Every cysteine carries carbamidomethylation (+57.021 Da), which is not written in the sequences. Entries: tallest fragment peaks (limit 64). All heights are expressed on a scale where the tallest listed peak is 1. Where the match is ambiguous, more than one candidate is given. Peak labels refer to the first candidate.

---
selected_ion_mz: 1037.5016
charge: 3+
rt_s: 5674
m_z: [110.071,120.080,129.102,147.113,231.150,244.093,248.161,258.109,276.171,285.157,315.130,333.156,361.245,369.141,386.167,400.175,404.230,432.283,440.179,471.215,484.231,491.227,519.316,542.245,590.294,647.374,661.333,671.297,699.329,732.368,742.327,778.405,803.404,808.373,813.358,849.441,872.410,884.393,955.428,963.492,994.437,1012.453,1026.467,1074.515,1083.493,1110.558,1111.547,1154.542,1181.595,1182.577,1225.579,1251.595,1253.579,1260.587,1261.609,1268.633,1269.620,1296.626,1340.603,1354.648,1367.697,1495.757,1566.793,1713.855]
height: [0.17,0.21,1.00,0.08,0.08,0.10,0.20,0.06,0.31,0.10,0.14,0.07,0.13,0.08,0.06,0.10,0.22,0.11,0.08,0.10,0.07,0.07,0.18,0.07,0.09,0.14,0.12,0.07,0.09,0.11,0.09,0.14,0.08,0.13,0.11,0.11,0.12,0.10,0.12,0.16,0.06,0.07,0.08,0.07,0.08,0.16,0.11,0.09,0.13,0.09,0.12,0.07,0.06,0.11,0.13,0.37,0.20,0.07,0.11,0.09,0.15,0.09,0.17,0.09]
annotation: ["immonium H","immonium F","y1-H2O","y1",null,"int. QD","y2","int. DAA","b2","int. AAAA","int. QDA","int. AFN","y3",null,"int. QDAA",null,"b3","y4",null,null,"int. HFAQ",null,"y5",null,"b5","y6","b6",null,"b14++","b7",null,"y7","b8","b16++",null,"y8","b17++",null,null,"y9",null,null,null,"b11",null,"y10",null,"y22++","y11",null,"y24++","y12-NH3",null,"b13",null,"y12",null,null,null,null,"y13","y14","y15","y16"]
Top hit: FKQDAAAAAEAADHFAQVSAFNAMQSALTK
Conf.: very strong
Mods: none
Chemical formula: C136H208N38O44S
Monoisotopic mass: 3109.4927 Da
Mass error: -3.1 ppm
Cleavages seen: 24 of 29
Organism: Toxoplasma gondii
Precursor neutral mass: 3109.483 Da

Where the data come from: The analysed material came from Toxoplasma gondii ME49. Sample details: strain: ME49; extract: in-gel tryptic digest. Proteins were digested with trypsin. The experiment used Orbitrap Eclipse as its mass spectrometer.